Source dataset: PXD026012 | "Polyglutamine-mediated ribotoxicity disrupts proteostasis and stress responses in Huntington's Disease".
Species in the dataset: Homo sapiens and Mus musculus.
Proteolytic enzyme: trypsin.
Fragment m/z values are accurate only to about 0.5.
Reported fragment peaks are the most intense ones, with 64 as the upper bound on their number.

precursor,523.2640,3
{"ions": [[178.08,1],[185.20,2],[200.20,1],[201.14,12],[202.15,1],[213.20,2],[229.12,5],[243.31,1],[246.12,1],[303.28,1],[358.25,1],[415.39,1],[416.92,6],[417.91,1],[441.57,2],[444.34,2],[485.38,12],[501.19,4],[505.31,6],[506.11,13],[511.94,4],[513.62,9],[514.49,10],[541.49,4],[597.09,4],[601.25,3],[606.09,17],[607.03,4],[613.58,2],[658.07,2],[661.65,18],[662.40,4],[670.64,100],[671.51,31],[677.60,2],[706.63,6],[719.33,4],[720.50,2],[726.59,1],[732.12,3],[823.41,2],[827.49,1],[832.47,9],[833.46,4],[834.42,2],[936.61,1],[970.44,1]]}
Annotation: 485.38 [y4]; 541.49 [y9++]; 606.09 [y10++ +E]; 670.64 [y11++ +E]; 229.12 [b2 +DL]; 201.14 [a2]; 661.65 [y11-H2O++ or y11-NH3++]
Rank 1: DLEEDHAC[Carbamidomethyl]IPIKK
Probability: 0.90
Alternatives: INQELEDKLYRM[Oxidation], 0.05
Monoisotopic mass: 1566.7712 Da
Mass error: -0.7 ppm
Matched intensity: 51%
Bond coverage: 4 of 12
Neutral mass: 1566.770 Da